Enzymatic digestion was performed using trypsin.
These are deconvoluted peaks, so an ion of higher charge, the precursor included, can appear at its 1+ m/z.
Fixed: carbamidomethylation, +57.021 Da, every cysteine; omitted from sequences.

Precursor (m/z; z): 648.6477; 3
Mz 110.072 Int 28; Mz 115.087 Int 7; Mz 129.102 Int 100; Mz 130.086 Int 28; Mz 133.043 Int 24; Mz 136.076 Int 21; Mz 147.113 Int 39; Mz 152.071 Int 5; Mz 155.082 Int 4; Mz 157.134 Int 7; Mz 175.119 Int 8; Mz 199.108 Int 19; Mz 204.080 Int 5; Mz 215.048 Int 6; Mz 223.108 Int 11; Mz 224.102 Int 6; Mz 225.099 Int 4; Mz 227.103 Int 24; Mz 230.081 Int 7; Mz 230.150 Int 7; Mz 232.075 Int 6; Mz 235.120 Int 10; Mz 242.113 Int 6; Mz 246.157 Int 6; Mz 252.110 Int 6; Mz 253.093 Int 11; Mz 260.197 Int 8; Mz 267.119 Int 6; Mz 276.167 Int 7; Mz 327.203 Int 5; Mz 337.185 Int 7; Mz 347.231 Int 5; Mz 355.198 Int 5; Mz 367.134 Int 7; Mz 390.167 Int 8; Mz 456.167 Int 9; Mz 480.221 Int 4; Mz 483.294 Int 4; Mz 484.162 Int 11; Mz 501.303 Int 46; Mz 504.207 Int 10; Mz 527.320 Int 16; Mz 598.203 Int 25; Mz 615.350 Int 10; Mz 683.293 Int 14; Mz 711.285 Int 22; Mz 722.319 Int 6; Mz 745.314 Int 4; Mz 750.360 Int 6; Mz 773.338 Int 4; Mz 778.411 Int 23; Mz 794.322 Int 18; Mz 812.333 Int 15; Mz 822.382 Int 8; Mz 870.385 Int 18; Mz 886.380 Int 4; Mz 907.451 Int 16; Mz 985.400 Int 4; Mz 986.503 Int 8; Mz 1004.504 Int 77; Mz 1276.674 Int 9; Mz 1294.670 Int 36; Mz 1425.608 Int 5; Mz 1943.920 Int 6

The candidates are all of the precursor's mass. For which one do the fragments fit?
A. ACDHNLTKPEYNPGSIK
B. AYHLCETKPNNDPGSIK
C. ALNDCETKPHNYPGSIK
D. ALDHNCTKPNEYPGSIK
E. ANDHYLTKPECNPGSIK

A fits best. Ion types: b and y; matched: 14 for A, 5 for B, 6 for C, 9 for D and 6 for E.

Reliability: almost certain
Fragment annotation: 110.07 is immonium H | 129.10 is y1-H2O+ | 130.09 is y1-NH3+ | 133.04 is immonium C(cam) | 136.08 is immonium Y | 147.11 is y1+ | 155.08 is internal PG | 199.11 is internal PE-CO | 204.08 is a2+ | 224.10 is internal PGS-H2O | 225.10 is internal DH-CO | 227.10 is internal PE | 230.15 is internal TK | 232.08 is b2+ | 242.11 is internal PGS | 252.11 is internal HN | 253.09 is internal DH | 260.20 is y2+ | 327.20 is internal TKP | 337.19 is internal KPE-H2O | 347.23 is y3+ | 355.20 is internal KPE | 367.13 is internal DHN | 390.17 is internal PEY | 456.17 is a4+ | 480.22 is internal DHNL | 483.29 is y5-H2O+ | 484.16 is b4+ | 501.30 is y5+ | 504.21 is internal PEYN | 598.20 is b5+ | 615.35 is y6+ | 683.29 is a6+ | 711.29 is b6+ | 722.32 is b12++ | 778.41 is y7+ | 794.32 is b7-H2O+ | 812.33 is b7+ | 907.45 is y8+ | 986.50 is y9-H2O+ | 1004.50 is y9+ | 1943.92 is prec+